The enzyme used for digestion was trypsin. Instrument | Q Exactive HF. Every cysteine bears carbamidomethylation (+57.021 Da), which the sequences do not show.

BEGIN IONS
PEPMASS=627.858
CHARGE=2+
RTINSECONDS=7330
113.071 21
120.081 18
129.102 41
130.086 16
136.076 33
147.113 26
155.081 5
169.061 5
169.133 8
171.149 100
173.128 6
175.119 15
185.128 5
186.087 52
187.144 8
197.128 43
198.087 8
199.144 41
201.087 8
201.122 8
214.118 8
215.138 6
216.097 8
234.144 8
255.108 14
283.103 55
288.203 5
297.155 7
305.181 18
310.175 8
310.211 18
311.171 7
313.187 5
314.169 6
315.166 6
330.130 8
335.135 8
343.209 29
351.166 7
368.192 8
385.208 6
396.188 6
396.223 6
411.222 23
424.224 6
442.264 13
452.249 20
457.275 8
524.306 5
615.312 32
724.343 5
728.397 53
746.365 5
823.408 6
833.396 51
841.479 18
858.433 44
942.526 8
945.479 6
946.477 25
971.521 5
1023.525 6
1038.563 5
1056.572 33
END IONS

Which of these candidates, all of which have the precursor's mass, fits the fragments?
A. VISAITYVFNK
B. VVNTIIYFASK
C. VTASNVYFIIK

B

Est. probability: 99%
What each peak is:
imm. F 120.081
y1-H2O 129.102
y1-NH3 130.086
imm. Y 136.076
y1 147.113
a2 171.149
b2 199.144
y2 234.144
int. VNT-H2O 297.155
y3 305.181
b3 313.187
int. VNT 315.166
b4-H2O 396.223
int. IYF 424.224
int. NTII 442.264
y4 452.249
y5 615.312
y6 728.397
y7 841.479
y8 942.526
y9-H2O 1038.563
y9 1056.572